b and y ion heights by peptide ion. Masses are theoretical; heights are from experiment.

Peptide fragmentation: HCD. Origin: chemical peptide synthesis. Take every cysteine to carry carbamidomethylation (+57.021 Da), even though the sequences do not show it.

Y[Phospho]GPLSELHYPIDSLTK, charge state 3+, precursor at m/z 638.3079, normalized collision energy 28
147.1128|40 [y1],248.1605|50 [y2],301.0584|50 [b2],387.2238|80 [y7++],398.1112|90 [b3],448.2766|70 [y4]
468.7555|30 [y8++],511.1952|30 [b4],537.2849|120 [y9++],563.3035|30 [y5],593.8270|120 [y10++],658.3483|110 [y11++]
676.3876|30 [y6],701.8643|999 [y12++],758.4063|330 [y13++],773.4404|410 [y7],806.9327|390 [y14++],835.4434|340 [y15++]
936.5037|190 [y8],977.4128|40 [b8],1073.5626|60 [y9],1140.4762|10 [b9]

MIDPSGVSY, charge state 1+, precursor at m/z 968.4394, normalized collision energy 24
360.1588|30 [b3],544.2435|50 [b5],601.2650|80 [b6],609.2878|599 [y6],700.3334|999 [b7],724.3148|260 [y7]
787.3655|230 [b8]

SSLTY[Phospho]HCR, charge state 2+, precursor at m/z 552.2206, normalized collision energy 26
175.0713|120 [b2],175.1190|70 [y1],288.1554|70 [b3],335.1496|160 [y2],358.1227|40 [y4++],389.2031|90 [b4]
408.6466|440 [y5++],465.1886|999 [y6++],472.2085|260 [y3],508.7046|370 [y7++],632.2327|10 [b5],715.2382|420 [y4]
769.2916|70 [b6],816.2858|759 [y5],929.3699|190 [y6]

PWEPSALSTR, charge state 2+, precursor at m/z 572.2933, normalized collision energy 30
175.1190|20 [y1],284.1393|470 [b2],363.1987|30 [y3],366.2060|60 [y7++],413.1819|280 [b3],476.2827|20 [y4]
547.3198|20 [y5],634.3519|40 [y6],731.4046|999 [y7],860.4472|490 [y8],1046.5265|150 [y9]

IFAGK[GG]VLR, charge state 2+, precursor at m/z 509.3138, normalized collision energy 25
175.1190|80 [y1],261.1598|320 [b2],288.2030|30 [y2],332.1969|60 [b3],379.2376|130 [y6++],387.2714|50 [y3]
452.7718|230 [y7++],629.4093|60 [y4],631.3562|20 [b5],686.4308|240 [y5],730.4246|20 [b6],757.4679|999 [y6]
843.5087|40 [b7],904.5363|210 [y7]

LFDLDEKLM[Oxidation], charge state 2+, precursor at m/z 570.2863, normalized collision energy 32
166.0532|290 [y1],261.1598|350 [b2],279.1373|150 [y2],376.1867|500 [b3],407.2323|300 [y3],489.2708|20 [b4]
513.7443|50 [y8++],536.2748|280 [y4],651.3018|500 [y5],764.3859|390 [y6],861.4352|180 [b7],879.4128|999 [y7]
974.5193|50 [b8],1026.4812|270 [y8]

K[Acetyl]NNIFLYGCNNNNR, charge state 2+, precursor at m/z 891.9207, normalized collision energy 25
175.1190|30 [y1],285.1557|260 [b2],289.1619|30 [y2],399.1987|330 [b3],403.2048|40 [y3],512.2827|500 [b4]
517.2477|50 [y4],659.3511|160 [b5],772.4352|130 [b6],791.3213|110 [y6],848.3428|859 [y7],935.4985|90 [b7]
992.5200|20 [b8],1011.4061|789 [y8],1124.4901|589 [y9],1271.5586|999 [y10],1384.6427|130 [y11],1498.6855|140 [y12]
1612.7285|20 [y13]

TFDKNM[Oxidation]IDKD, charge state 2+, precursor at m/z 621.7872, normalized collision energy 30
249.1234|380 [b2],262.1397|642 [y2],364.1503|262 [b3],377.1667|500 [y3],433.7075|357 [b7++],497.7291|333 [y8++]
555.2684|190 [b9++],571.2634|404 [y9++],751.3291|404 [y6],753.3236|190 [b6],866.4077|238 [b7],879.4241|285 [y7]
981.4346|523 [b8],994.4510|999 [y8]